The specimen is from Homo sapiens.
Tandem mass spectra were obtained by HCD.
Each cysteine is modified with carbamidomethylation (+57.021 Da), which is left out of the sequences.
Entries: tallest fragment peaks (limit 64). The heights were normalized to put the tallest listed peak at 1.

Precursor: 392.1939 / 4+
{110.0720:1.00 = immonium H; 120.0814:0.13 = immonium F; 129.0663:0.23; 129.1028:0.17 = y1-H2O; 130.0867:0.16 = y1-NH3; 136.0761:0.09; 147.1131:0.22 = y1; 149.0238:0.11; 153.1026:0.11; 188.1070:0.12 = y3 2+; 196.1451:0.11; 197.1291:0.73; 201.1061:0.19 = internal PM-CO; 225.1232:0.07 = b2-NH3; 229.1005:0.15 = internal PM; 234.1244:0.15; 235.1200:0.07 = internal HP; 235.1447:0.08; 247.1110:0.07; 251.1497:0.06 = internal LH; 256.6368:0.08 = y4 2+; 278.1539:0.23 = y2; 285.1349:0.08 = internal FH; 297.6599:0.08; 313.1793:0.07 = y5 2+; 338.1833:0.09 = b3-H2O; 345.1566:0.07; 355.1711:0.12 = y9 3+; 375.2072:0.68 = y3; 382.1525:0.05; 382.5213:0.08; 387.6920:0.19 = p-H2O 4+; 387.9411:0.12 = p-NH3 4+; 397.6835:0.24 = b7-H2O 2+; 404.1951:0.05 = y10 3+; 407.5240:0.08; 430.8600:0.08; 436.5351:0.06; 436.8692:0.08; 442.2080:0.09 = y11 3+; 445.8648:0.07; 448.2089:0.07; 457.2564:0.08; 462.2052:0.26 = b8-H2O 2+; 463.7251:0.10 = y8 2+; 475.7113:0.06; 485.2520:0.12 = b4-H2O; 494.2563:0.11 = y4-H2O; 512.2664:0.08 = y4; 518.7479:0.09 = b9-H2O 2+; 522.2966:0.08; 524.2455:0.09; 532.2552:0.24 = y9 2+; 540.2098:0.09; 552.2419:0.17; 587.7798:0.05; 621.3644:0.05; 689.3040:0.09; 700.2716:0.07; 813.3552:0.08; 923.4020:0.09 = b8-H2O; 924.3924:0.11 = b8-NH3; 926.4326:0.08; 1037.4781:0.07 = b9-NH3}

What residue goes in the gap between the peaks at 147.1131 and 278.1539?
A residue mass of 131.0405, that of methionine (M), matches the observed gap of 131.0408.

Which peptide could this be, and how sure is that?
QINFHGDELHPMK 99%